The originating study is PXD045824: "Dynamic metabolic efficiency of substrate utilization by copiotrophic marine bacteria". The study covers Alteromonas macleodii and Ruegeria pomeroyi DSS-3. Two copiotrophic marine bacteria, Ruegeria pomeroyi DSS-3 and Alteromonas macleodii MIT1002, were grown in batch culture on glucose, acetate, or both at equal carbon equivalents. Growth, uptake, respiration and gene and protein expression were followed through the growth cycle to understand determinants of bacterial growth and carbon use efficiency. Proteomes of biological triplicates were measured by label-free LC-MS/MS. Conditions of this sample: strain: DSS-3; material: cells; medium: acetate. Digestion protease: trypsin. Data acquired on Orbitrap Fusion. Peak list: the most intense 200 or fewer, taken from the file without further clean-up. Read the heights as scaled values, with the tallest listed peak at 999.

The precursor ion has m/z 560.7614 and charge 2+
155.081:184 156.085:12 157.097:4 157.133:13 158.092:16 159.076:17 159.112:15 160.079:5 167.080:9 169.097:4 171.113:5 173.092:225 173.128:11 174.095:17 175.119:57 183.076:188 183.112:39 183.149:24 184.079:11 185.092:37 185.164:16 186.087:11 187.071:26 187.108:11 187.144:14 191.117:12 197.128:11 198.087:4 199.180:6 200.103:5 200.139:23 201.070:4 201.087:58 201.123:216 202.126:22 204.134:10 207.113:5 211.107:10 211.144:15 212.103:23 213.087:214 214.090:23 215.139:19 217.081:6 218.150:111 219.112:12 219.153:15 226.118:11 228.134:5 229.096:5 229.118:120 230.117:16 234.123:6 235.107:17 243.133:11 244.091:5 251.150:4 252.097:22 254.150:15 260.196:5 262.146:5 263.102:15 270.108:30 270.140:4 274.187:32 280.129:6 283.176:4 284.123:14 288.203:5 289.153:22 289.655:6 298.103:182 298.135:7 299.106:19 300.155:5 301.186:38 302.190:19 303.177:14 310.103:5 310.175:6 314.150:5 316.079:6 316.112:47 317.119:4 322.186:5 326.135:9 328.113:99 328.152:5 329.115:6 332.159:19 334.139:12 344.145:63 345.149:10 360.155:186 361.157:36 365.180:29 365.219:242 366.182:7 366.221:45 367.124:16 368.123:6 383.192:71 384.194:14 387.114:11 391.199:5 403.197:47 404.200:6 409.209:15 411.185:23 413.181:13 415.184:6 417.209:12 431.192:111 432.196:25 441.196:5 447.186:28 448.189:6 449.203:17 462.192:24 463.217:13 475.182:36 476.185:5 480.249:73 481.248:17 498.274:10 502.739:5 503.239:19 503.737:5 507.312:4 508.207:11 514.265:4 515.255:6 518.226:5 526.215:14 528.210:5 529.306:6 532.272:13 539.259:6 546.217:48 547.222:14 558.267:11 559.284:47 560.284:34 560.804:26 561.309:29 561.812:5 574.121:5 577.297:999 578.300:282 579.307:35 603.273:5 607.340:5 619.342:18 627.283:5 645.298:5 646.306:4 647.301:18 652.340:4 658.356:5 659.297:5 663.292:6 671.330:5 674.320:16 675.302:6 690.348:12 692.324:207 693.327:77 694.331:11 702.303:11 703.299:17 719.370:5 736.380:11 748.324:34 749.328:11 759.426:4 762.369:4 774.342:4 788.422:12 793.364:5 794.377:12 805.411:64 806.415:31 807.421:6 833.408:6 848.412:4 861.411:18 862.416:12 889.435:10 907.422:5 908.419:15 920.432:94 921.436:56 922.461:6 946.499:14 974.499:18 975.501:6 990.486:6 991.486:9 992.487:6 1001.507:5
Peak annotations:
mz,ion
159.076,AD-CO internal
160.079,AD-CO internal 13C
173.092,a2+
174.095,a2+ 13C
183.076,b2-H2O+
184.079,b2-H2O+ 13C
185.092,DP-CO internal
187.071,AD internal
191.117,FA-CO internal
200.139,y2-H2O+
201.087,b2+
201.123,y2-NH3+
202.126,y2-NH3+ 13C
213.087,DP internal
214.090,DP internal 13C
218.150,y2+
219.112,FA internal
219.153,y2+ 13C
229.118,DL internal
235.107,DF-CO internal
263.102,DF internal
289.153,y5++
289.655,y5++ 13C
298.103,b3-H2O+
299.106,b3-H2O+ 13C
300.155,ADL internal
316.112,b3+
328.113,DPD internal
329.115,DPD internal 13C
334.139,DFA internal
344.145,DLD internal
345.149,DLD internal 13C
360.155,PDF internal
361.157,PDF internal 13C
365.219,y3+
366.221,y3+ 13C
411.185,b4-H2O+
415.184,ADLD internal
431.192,PDFA internal
432.196,PDFA internal 13C
441.196,DLDP internal
463.217,y4-NH3+
475.182,DPDF internal
476.185,DPDF internal 13C
480.249,y4+
481.248,y4+ 13C
526.215,b5-H2O+
577.297,y5+
578.300,y5+ 13C
579.307,y5+ 13C2
674.320,y6-H2O+
675.302,y6-NH3+
692.324,y6+
693.327,y6+ 13C
694.331,y6+ 13C2
805.411,y7+
806.415,y7+ 13C
807.421,y7+ 13C2
920.432,y8+
921.436,y8+ 13C
991.486,y9+
992.487,y9+ 13C
Hits:
1. EADLDPDFAK, 99%
Mods: none
Monoisotopic mass: 1119.5084 Da
Protein match: chorismate mutase (SPO3252, Q5LNF3)
Position in protein: 70-79
Neutral mass: 1119.508 Da
Order not shown by the fragments: A9-K10